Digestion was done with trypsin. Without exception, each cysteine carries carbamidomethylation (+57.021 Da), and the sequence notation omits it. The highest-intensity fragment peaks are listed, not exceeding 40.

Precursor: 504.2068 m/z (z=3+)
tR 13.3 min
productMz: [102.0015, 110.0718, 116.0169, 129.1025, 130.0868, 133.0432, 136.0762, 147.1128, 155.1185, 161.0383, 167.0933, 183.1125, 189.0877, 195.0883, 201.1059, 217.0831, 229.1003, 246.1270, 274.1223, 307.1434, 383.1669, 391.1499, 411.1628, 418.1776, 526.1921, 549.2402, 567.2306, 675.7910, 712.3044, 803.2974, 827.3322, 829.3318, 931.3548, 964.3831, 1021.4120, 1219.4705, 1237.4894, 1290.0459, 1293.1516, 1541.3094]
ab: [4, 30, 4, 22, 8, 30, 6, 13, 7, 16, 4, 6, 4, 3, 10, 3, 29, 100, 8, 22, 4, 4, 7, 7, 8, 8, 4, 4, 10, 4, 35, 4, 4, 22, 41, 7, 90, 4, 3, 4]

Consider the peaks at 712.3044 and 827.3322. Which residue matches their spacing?
Between the peaks lies a gap of 115.0278, matching aspartate (D), for which the residue mass is 115.0269.

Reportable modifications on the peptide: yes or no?
Modifications to report: none.

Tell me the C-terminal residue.
K = lysine.

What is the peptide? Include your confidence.
CIGESHDYNQCK (99%)

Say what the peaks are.
- y1, 147.1128
- y2, 307.1434
- y4, 549.2402
- y5, 712.3044
- y6, 827.3322
- y7, 964.3831
- y10, 1237.4894
- y11(2+), 675.7910
- b2, 274.1223
- y1-H2O, 129.1025
- y1-NH3, 130.0868
- y3-NH3, 418.1776
- y10-H2O, 1219.4705
- b7-H2O(2+), 391.1499
- a1, 133.0432
- a2, 246.1270
- int(ES-CO), 189.0877
- int(ES), 217.0831
- int(GESH), 411.1628
- imm. H, 110.0718
- imm. Y, 136.0762

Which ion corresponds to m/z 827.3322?
It is y6 at m/z 827.3322: the last 6 residues (DYNQCK), charge 1+.